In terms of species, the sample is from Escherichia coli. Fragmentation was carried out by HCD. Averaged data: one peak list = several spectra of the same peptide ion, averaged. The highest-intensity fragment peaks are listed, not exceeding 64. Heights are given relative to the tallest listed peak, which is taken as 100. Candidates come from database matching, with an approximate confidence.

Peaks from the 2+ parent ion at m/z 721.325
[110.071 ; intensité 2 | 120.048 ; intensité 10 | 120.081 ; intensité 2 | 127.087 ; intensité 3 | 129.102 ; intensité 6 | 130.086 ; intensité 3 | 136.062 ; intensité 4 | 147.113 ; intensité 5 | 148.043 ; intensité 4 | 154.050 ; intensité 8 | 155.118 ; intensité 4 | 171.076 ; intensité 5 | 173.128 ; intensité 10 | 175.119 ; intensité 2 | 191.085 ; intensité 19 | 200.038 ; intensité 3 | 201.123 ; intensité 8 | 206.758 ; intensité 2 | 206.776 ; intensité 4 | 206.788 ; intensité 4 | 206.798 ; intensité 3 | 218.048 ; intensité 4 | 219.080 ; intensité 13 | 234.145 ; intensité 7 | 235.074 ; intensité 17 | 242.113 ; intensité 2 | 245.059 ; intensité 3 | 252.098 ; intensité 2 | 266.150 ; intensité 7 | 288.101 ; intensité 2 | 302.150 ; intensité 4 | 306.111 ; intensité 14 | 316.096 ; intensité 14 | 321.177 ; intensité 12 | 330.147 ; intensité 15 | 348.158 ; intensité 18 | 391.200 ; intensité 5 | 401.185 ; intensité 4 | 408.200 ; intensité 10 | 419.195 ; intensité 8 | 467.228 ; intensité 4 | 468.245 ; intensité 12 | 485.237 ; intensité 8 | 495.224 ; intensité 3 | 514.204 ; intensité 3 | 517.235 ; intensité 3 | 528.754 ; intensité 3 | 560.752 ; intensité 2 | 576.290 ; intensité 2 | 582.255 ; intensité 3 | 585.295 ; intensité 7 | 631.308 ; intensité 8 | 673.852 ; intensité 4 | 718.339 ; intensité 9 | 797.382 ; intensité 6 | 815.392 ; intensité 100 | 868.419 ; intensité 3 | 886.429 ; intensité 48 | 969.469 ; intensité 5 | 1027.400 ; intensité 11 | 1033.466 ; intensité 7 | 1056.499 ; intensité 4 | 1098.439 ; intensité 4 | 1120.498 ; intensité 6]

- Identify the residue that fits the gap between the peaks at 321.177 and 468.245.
  The gap amounts to 147.068; the matching residue is phenylalanine (F) at residue mass 147.068.

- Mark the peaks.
  147.11 y1 +K, 234.15 y2 +S, 321.18 y3 +S, 468.25 y4 +F, 631.31 y5 +Y, 718.34 y6 +S, 815.39 y7 +P, 408.20 y7++, 886.43 y8 +A, 1033.47 y9 +M[+15.9949], 517.24 y9++, 129.10 y1-H2O, 130.09 y1-NH3, 797.38 y7-H2O, 868.42 y8-H2O, 969.47 y9-CH4SO, 485.24 y9-CH4SO++, 191.09 internal-M[+15.9949]A-CO, 219.08 internal-M[+15.9949]A, 330.15 internal-PSY-H2O, 348.16 internal-PSY, 419.20 internal-APSY, 495.22 internal-PSYF, 582.26 internal-PSYFS, 120.08 Imm-F

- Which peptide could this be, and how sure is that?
  KLS[+79.9663]M[+15.9949]APSYFSSK
Probability: 99%
Alternatives: none

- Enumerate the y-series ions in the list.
  y1, y2, y3, y4, y5, y6, y7, y8 and y9.

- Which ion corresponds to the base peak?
  That's y7 at m/z 815.392, in other words the last 7 residues (PSYFSSK), charge 1+.

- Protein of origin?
  ADP compounds hydrolase NudE (nudE, P45799), residues 112 to 123.

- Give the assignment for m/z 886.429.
  Assignment for m/z 886.429: y8, i.e. the last 8 residues (APSYFSSK), charge 1+.